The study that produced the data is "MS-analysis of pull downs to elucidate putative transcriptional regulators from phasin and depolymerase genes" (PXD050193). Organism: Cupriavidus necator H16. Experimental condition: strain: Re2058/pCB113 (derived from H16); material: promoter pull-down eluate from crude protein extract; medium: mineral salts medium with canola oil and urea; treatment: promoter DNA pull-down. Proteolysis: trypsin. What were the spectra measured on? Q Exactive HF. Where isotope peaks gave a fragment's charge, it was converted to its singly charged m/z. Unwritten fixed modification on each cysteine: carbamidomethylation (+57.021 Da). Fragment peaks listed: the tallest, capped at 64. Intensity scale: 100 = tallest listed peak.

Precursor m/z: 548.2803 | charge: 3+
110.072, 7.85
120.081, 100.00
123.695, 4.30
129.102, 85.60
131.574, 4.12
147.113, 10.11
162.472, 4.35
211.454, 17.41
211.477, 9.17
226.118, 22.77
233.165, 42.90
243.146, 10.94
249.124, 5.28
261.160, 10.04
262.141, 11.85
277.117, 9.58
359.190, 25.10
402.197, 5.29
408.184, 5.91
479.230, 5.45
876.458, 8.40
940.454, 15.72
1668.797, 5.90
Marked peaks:
y1 +K: 147.113
y2 +D: 262.141
y2^2: 131.574
y3 +P: 359.190
y8: 940.454
b2 +IF: 261.160
y1-18: 129.102
y4-17: 479.230
y8-64: 876.458
b2-18: 243.146
a2: 233.165
int FE-28: 249.124
int FE: 277.117
Imm-H: 110.072
Imm-F: 120.081
Match: IFEANKPM[Oxidation]LSHPDK
Confidence: probable
Also possible: none
Mods: oxidation on M8 | Precursor error: +0.4 ppm | Explained intensity: 82% | Bond coverage: 5 of 13 | Source protein: Potassium binding protein Kbp (lysM, Q0KCT9) | Location: 141-154 | Species: Cupriavidus necator | Observed mass: 1641.819 Da